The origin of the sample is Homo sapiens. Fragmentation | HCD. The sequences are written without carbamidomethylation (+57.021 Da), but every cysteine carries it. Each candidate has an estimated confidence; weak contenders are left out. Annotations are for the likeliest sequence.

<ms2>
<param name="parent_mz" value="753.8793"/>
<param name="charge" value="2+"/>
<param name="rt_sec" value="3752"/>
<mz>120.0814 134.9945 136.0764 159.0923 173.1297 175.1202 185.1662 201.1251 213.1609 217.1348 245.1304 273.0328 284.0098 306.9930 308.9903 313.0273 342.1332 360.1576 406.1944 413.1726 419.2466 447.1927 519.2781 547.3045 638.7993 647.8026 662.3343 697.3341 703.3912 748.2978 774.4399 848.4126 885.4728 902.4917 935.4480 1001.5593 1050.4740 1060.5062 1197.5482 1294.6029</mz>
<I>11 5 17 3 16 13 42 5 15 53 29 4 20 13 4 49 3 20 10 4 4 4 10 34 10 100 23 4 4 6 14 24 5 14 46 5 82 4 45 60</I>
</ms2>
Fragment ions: y1 +R (175.1202) | y3 +LM (419.2466) | y4 +Q (547.3045) | y5 +D (662.3343) | y6 +W (848.4126) | y7 +S (935.4480) | y8 +D (1050.4740) | y9 +F (1197.5482) | y10 +P (1294.6029) | y10++ (647.8026) | y11++ +V (697.3341) | b2 +IV (213.1609) | y10-H2O++ (638.7993) | a2 (185.1662) | internal PF-CO (217.1348) | internal PF (245.1304) | internal PFD (360.1576) | internal PFDS (447.1927) | internal PFDSWD (748.2978) | imm(F) (120.0814) | imm(W) (159.0923)
Candidate: IVPFDSWDQLMR
Probability correct: 0.99
Could also be: n/a
Molecular formula: C69H103N17O19S | Monoisotopic mass: 1505.7337 Da | Residues whose order the peaks leave open: L10-M11